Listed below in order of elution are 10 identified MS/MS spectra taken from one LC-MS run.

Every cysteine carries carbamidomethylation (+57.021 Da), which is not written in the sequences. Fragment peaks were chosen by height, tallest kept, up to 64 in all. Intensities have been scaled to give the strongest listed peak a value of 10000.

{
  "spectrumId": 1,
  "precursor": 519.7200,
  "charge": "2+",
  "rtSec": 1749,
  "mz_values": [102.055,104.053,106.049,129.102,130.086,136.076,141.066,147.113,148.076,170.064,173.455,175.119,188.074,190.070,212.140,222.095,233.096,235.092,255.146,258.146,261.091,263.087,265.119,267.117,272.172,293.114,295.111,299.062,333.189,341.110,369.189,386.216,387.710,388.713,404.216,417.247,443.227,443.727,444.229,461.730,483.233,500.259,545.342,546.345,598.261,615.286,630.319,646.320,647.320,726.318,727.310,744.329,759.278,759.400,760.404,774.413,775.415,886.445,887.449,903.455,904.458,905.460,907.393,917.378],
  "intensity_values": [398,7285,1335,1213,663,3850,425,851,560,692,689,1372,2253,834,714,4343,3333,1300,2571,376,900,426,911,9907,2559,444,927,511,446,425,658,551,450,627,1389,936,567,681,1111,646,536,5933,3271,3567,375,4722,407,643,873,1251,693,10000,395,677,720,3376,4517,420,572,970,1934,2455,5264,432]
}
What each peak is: y6 at 744.329, a2 at 267.117, immonium M at 104.053, y4 at 500.259, y7 at 907.393, y5 at 615.286, immonium Y at 136.076, y2-NH3 at 255.146, y2 at 272.172, y1 at 175.119, y6-H2O at 726.318, b2 at 295.111, int. YE-CO at 265.119, y3-NH3 at 369.189, y3 at 386.216, y4-NH3 at 483.233, int. YE at 293.114, immonium E at 102.055, y5-NH3 at 598.261
Best hit: MYEDNNPR, 99%
Molecular formula: C42H63N13O16S
Error: +1.7 ppm
Share of listed intensity explained: 52%
Cleavages seen: 7 of 7
Order taken from the database: none

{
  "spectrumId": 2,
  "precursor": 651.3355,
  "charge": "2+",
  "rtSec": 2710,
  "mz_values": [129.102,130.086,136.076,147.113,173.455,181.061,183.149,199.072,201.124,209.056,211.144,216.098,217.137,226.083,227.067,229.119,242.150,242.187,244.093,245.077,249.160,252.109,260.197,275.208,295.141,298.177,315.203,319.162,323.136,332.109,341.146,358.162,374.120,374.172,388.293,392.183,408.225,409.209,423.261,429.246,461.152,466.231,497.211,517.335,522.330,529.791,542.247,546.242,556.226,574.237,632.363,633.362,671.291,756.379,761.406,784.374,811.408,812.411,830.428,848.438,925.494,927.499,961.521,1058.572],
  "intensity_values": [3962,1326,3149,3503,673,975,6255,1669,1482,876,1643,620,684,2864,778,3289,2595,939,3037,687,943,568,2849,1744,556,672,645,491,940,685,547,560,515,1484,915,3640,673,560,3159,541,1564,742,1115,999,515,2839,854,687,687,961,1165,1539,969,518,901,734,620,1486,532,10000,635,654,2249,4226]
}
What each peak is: y7 at 848.438, y9 at 1058.572, y1-H2O at 129.102, y1 at 147.113, b2 at 244.093, b2-H2O at 226.083, y9(2+) at 529.791, y8 at 961.521, y2 at 275.208, int. SEDE at 461.152, y1-NH3 at 130.086, y5 at 632.363, y4 at 517.335, int. PISEDE at 671.291, b3-H2O at 323.136, y3 at 388.293, y6 at 761.406, int. PISED at 542.247, b2-NH3 at 227.067, int. SED at 332.109, int. PIS at 298.177, a2 at 216.098, int. DEL at 358.162, b3 at 341.146, y7-H2O at 830.428, int. EDE at 374.120
Best hit: ENPISEDELKK, 99%
Molecular formula: C55H92N14O22
Error: +4.1 ppm
Share of listed intensity explained: 49%
Cleavages seen: 9 of 10
Order taken from the database: E1-N2

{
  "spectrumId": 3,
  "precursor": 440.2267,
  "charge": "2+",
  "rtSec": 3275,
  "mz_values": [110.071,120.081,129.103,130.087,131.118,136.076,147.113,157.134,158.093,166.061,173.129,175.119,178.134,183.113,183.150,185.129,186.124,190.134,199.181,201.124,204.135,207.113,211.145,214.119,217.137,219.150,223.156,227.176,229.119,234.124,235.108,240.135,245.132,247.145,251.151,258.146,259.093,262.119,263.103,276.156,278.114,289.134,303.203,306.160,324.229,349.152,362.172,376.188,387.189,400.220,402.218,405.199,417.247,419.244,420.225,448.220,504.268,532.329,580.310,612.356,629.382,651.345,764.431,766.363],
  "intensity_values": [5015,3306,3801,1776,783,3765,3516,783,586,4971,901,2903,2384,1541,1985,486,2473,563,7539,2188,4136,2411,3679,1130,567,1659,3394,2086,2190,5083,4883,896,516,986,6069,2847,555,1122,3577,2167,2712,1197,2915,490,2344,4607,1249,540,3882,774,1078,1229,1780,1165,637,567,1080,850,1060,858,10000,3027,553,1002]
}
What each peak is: y3-H2O at 387.189, y1-H2O at 129.103, y1 at 147.113, immonium F at 120.081, y2-H2O at 258.146, b2 at 229.119, a2 at 201.124, y2 at 276.156, y1-NH3 at 130.087, y3 at 405.199, y4 at 504.268, y6 at 766.363, b3 at 376.188
Best hit: IDFVEEK, 99%
Molecular formula: C40H62N8O14
Error: +0.3 ppm
Share of listed intensity explained: 20%
Cleavages seen: 6 of 6
Order taken from the database: none

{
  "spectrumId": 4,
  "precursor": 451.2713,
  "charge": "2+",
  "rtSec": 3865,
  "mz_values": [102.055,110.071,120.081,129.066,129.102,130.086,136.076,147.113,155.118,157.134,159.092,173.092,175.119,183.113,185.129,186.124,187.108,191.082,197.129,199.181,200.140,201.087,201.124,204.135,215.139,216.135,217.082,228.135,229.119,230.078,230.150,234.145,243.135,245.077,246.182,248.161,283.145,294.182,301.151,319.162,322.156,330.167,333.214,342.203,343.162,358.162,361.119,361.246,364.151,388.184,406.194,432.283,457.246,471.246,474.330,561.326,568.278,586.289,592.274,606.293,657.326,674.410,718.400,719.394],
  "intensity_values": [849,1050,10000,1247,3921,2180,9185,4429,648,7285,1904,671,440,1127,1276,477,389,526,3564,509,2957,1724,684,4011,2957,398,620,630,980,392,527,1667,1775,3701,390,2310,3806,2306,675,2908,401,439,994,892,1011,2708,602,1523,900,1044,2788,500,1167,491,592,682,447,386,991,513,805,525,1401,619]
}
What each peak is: y1 at 147.113, y1-H2O at 129.102, a2 at 200.140, y1-NH3 at 130.086, y2 at 234.145, y3 at 333.214, immonium E at 102.055, y5 at 561.326, b2 at 228.135, y6 at 674.410, y4 at 432.283, y2-H2O at 216.135
Best hit: NLIEVVSK, 90%
Molecular formula: C40H72N10O13
Error: +0.0 ppm
Share of listed intensity explained: 18%
Cleavages seen: 6 of 7
Order taken from the database: N1-L2

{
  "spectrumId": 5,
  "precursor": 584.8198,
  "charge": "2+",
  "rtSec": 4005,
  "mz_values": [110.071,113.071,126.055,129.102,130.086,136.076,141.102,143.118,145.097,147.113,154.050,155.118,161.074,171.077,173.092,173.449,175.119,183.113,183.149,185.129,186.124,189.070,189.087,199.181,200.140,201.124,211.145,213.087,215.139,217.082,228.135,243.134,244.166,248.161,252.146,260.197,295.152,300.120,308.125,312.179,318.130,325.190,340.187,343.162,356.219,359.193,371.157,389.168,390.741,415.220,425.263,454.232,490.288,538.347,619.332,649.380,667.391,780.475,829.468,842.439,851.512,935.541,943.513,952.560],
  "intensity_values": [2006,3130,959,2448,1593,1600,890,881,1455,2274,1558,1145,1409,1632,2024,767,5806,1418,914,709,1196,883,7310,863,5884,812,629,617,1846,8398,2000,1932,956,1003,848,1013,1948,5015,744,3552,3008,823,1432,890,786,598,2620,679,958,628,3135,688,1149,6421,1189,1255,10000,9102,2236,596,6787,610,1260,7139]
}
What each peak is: y5 at 667.391, y6 at 780.475, b2 at 217.082, a2 at 189.087, y8 at 952.560, y7 at 851.512, y4 at 538.347, y1 at 175.119, b3-H2O at 300.120, y2 at 312.179, y3 at 425.263, b3 at 318.130, b4-H2O at 371.157, int. TA at 173.092, immonium H at 110.071, y2-NH3 at 295.152, int. LE at 243.134, int. LE-CO at 215.139, int. TA-CO at 145.097, y5-H2O at 649.380, y6(2+) at 390.741, y5-H2O(2+) at 325.190, int. LEL at 356.219, int. AL at 185.129, b4 at 389.168, int. ETAL at 415.220, y8-NH3 at 935.541
Best hit: SETALELIHR, 99%
Molecular formula: C50H85N15O17
Error: +0.2 ppm
Share of listed intensity explained: 66%
Cleavages seen: 8 of 9
Order taken from the database: S1-E2

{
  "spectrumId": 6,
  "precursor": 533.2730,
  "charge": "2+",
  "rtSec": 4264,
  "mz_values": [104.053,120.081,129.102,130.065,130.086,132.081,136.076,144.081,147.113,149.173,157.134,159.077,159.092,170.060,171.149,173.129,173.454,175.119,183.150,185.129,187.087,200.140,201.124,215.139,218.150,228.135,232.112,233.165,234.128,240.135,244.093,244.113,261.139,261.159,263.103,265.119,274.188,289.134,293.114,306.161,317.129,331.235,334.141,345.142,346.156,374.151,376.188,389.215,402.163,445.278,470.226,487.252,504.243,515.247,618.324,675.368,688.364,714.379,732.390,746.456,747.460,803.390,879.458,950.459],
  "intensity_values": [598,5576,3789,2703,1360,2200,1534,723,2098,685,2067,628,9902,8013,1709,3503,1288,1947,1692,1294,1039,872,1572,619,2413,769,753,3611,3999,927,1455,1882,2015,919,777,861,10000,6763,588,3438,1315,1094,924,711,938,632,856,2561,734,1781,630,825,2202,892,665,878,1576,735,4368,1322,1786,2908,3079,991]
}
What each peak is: immonium W at 159.092, immonium F at 120.081, y7 at 732.390, y1-H2O at 129.102, a2 at 306.161, y8 at 879.458, y2 at 218.150, y1 at 147.113, y4 at 445.278, y2-NH3 at 201.124, y1-NH3 at 130.086, y3 at 331.235, y6 at 675.368, y2-H2O at 200.140, y7-H2O at 714.379, int. GTEN at 402.163, int. TEN at 345.142
Best hit: WFGTENLAK, 99%
Molecular formula: C50H72N12O14
Error: +2.2 ppm
Share of listed intensity explained: 33%
Cleavages seen: 7 of 8
Order taken from the database: T4-E5

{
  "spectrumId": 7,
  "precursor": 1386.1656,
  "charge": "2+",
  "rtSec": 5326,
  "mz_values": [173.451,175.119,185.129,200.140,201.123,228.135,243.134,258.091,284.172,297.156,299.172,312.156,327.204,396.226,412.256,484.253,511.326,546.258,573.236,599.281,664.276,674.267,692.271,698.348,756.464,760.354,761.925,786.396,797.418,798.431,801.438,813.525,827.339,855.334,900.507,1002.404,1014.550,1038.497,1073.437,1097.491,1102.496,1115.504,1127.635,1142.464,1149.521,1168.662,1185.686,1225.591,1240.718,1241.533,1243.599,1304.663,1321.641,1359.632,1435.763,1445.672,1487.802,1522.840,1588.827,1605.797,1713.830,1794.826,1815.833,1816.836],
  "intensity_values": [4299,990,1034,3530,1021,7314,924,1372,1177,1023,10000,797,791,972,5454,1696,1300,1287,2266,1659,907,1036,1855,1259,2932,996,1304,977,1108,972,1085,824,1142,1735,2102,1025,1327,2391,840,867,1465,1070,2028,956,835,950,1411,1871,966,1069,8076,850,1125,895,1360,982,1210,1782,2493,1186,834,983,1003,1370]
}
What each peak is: b3 at 299.172, y11 at 1243.599, b2 at 228.135, b4 at 412.256, a2 at 200.140, int. PCISD at 573.236, y11-H2O at 1225.591, y4 at 484.253, y5 at 599.281, int. PC at 258.091, y16+i at 1816.836, b5 at 511.326, int. PGYEV at 546.258, y6 at 698.348, y2 at 284.172, y7 at 797.418, int. IA at 185.129, int. VT at 201.123, y16 at 1815.833, b8 at 798.431
Best hit: NIALVTDAGTPCISDPGYEVVDEAHK, 99%
Molecular formula: C119H187N31O43S
Error: +1.7 ppm
Share of listed intensity explained: 49%
Cleavages seen: 12 of 25
Order taken from the database: N1-I2, T6-A8, G9-T10, P11-D15, P16-E19, E23-A24, H25-K26

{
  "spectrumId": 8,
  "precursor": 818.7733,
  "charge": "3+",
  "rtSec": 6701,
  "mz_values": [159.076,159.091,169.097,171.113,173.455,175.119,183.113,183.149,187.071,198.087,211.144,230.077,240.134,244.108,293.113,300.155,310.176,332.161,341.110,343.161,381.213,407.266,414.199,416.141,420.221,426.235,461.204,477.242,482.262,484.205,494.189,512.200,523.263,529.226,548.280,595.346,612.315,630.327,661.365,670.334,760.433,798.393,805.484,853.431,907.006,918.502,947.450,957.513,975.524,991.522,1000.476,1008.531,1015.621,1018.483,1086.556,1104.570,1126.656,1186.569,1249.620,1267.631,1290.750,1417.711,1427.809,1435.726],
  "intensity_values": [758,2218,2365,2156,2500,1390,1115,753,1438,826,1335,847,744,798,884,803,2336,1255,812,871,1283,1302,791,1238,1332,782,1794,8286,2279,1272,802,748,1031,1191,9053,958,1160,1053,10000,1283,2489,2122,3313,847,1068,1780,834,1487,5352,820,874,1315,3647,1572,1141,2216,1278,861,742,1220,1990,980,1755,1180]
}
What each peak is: y9 at 1015.621, y7 at 805.484, y2 at 310.176, y4 at 482.262, b2 at 171.113, y11 at 1290.750, y12 at 1427.809, y3 at 381.213, y10-NH3 at 1126.656, int. GEND at 416.141, b5 at 529.226, y16(2+) at 907.006, y5 at 595.346, int. NDI at 343.161, b3 at 300.155, b4 at 414.199, b5-NH3 at 512.200
Best hit: LGENDIATNVHFQPLPLLTAYK, 99%
Molecular formula: C113H176N28O33
Error: +1.1 ppm
Share of listed intensity explained: 24%
Cleavages seen: 13 of 21
Order taken from the database: L1-G2, A7-V10, F12-Q13, P14-L15, P16-L17, Y21-K22
Looks chimeric with: WGATTLWMAPAYEGTGVIAGSASR, charge 3, m/z 818.40; its peaks: y1 at 175.119, b2 at 244.108, y4 at 420.221, y5 at 477.242, y6 at 548.280, b6 at 630.327, y7 at 661.365, y8 at 760.433, y10 at 918.502, b8 at 947.450, y11 at 975.524, b9 at 1018.483, y12 at 1104.570, b11 at 1186.569, y13 at 1267.631, y15 at 1435.726

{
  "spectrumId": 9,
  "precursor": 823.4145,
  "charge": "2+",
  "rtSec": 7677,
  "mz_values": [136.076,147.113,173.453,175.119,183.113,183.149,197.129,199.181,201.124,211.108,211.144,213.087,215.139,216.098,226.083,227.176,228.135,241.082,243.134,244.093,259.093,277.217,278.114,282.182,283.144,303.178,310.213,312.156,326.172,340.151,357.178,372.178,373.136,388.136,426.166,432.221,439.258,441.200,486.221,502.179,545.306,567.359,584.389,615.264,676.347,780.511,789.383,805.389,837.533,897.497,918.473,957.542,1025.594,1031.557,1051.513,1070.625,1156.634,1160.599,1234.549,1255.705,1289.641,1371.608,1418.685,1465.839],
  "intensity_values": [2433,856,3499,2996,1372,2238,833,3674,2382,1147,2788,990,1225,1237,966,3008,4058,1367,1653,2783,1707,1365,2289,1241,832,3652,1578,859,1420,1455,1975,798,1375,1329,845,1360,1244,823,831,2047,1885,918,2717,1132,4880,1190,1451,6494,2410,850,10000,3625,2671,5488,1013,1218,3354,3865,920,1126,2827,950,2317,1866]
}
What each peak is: y8 at 918.473, y7 at 805.389, y9 at 1031.557, y6 at 676.347, b2 at 228.135, y10 at 1160.599, int. IL-CO at 199.181, y3 at 303.178, int. IL at 227.176, y1 at 175.119, y11 at 1289.641, int. NE at 244.093, y12 at 1418.685, int. NEEE at 502.179, b3 at 357.178, y5 at 545.306, int. EE at 259.093, int. EI at 243.134, b3-NH3 at 340.151, int. NEE at 373.136, int. EE-H2O at 241.082, y4 at 432.221, int. EEE at 388.136, int. NE-CO at 216.098, int. EI-CO at 215.139, b2-NH3 at 211.108, b5 at 615.264, int. NE-H2O at 226.083, b4 at 486.221, int. EEI at 372.178
Best hit: INEEEILEMLEGAR, 90%
Molecular formula: C69H116N18O26S
Error: +7.0 ppm
Share of listed intensity explained: 59%
Cleavages seen: 11 of 13
Order taken from the database: I1-N2, G12-A13
Looks chimeric with: YNLKPLVEIVATGTGGVDPLVMGMGPVPAIRK, charge 4, m/z 823.96; its peaks: y1 at 147.113, b2 at 278.114, y5 at 584.389, y7 at 780.511, y8 at 837.533, b8 at 957.542, y10 at 1025.594, b9 at 1070.625, y11 at 1156.634, y12 at 1255.705, y14 at 1465.839

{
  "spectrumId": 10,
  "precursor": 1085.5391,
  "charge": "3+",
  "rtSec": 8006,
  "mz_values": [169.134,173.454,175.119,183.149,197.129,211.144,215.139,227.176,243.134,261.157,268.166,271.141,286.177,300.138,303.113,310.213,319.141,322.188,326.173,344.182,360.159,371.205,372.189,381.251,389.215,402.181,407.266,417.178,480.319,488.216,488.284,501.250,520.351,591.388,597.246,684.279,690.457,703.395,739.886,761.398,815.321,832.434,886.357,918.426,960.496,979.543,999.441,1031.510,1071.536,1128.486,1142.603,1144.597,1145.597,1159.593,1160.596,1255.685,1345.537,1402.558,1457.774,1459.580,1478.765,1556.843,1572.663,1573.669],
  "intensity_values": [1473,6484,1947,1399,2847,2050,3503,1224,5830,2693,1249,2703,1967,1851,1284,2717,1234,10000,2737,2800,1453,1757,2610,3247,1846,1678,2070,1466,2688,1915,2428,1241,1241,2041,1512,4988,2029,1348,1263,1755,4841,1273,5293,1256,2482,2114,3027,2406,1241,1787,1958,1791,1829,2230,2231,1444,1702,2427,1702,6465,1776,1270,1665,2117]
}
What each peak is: y2 at 322.188, y13 at 1459.580, b2 at 243.134, y7 at 886.357, y5 at 684.279, y6 at 815.321, a2 at 215.139, int. PVIA at 381.251, y8 at 999.441, b3 at 344.182, b3-H2O at 326.173, int. LPV at 310.213, int. PVIAV at 480.319, y12 at 1402.558, y14+i at 1573.669, int. PLPV at 407.266, int. PLPVIA at 591.388, y1 at 175.119, y9 at 1128.486, y11 at 1345.537, y14 at 1572.663, y4 at 597.246, int. PLPVI at 520.351, int. NGF at 319.141
Best hit: IETFPLPVIAVINGFALGGGCELAMSCDFR, 90%
Molecular formula: C146H228N36O42S3
Error: -0.6 ppm
Share of listed intensity explained: 50%
Cleavages seen: 14 of 29
Order taken from the database: I1-E2, F4-A16, G20-C21, C27-D28

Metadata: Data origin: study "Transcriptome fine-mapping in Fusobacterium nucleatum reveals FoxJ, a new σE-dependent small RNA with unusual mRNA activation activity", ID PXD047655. The sample was prepared from Fusobacterium nucleatum subsp. nucleatum ATCC 23726. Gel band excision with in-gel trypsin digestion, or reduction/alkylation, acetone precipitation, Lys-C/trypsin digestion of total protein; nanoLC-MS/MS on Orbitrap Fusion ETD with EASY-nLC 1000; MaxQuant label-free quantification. The sample: strain: ATCC 23726; material: cells; genome: NZ_CP028109.1. Digest: trypsin. Mass spectrometer: Orbitrap Fusion. Fragmentation method: HCD.